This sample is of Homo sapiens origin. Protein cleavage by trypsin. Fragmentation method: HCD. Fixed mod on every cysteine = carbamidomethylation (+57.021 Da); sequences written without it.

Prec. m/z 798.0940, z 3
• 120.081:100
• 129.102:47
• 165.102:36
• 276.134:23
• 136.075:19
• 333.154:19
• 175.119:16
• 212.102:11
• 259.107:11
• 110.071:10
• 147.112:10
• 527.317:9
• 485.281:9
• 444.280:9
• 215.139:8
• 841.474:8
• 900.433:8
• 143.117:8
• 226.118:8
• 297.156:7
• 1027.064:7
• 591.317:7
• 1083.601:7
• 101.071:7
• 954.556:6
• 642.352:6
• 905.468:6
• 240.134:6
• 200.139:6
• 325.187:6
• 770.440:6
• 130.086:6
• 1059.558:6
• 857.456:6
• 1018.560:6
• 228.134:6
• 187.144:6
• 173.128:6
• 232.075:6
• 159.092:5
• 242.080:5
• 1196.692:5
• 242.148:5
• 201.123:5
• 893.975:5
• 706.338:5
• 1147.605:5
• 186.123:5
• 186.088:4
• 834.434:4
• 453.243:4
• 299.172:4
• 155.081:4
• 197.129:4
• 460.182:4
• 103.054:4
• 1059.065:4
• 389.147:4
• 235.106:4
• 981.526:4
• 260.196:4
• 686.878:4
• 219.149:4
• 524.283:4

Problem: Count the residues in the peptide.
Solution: Residue count: 21.

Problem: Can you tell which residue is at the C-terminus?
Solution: K, lysine.

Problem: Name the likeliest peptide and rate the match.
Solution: FQGVACLDKLIELAKDM(+15.99)PSLK (99%)

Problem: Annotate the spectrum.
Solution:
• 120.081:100 immonium F
• 129.102:47 y1-H2O
• 165.102:36 none
• 276.134:23 b2
• 136.075:19 none
• 333.154:19 b3
• 175.119:16 none
• 212.102:11 none
• 259.107:11 b2-NH3
• 110.071:10 none
• 147.112:10 y1
• 527.317:9 y5-CH4SO
• 485.281:9 none
• 444.280:9 y4
• 215.139:8 none
• 841.474:8 y8-CH4SO
• 900.433:8 none
• 143.117:8 none
• 226.118:8 none
• 297.156:7 none
• 1027.064:7 y19-CH4SO^2
• 591.317:7 y5
• 1083.601:7 y10-CH4SO
• 101.071:7 immonium Q
• 954.556:6 y9-CH4SO
• 642.352:6 none
• 905.468:6 y8
• 240.134:6 none
• 200.139:6 none
• 325.187:6 none
• 770.440:6 y7-CH4SO
• 130.086:6 y1-NH3
• 1059.558:6 y19^2+i
• 857.456:6 none
• 1018.560:6 y9
• 228.134:6 internal GVA
• 187.144:6 none
• 173.128:6 none
• 232.075:6 none
• 159.092:5 none
• 242.080:5 none
• 1196.692:5 none
• 242.148:5 none
• 201.123:5 none
• 893.975:5 none
• 706.338:5 y6
• 1147.605:5 y10
• 186.123:5 none
• 186.088:4 none
• 834.434:4 y7
• 453.243:4 y8^2
• 299.172:4 none
• 155.081:4 none
• 197.129:4 none
• 460.182:4 internal ACLD
• 103.054:4 none
• 1059.065:4 y19^2
• 389.147:4 internal CLD
• 235.106:4 none
• 981.526:4 none
• 260.196:4 y2
• 686.878:4 none
• 219.149:4 none
• 524.283:4 none

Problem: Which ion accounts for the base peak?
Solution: m/z 120.081 is assigned as immonium F, that is, the immonium ion of phenylalanine.

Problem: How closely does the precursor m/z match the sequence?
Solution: Referenced to the computed m/z of 798.0920, the error is +2.5 ppm.

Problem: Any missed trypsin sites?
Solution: 2 in total, after K9 and K15.

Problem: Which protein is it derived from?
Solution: Myeloid cell nuclear differentiation antigen (MNDA, P41218), residues 56 to 76.